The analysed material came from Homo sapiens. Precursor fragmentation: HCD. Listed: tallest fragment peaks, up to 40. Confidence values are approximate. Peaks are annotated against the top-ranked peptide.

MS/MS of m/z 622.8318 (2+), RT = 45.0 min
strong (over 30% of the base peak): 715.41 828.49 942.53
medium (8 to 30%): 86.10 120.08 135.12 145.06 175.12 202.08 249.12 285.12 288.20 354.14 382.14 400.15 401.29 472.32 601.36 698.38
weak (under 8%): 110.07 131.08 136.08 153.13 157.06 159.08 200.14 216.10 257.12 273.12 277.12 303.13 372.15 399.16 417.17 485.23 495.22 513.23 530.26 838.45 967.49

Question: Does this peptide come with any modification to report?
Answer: Negative.

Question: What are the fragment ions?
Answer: 175.12 y1; 288.20 y2; 401.29 y3; 472.32 y4; 601.36 y5; 715.41 y6; 828.49 y7; 942.53 y8; 145.06 b2; 202.08 b3; 303.13 b4; 417.17 b5; 530.26 b6; 698.38 y6-NH3; 285.12 b4-H2O; 399.16 b5-H2O; 400.15 b5-NH3; 513.23 b6-NH3; 131.08 int(GT-CO); 159.08 int(GT); 216.10 int(TN); 273.12 int(GTN); 86.10 immonium L/I

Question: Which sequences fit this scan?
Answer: SGGTNINEALLR - almost certain

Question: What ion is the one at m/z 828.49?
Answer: The ion y7 accounts for m/z 828.49: the last 7 residues (INEALLR), charge 1+.

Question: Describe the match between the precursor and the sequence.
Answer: Calculated m/z: 622.8333; error: -2.4 ppm.

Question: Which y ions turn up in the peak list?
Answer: y1, y2, y3, y4, y5, y6, y7 and y8.

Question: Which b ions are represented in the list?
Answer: b2, b3, b4, b5 and b6.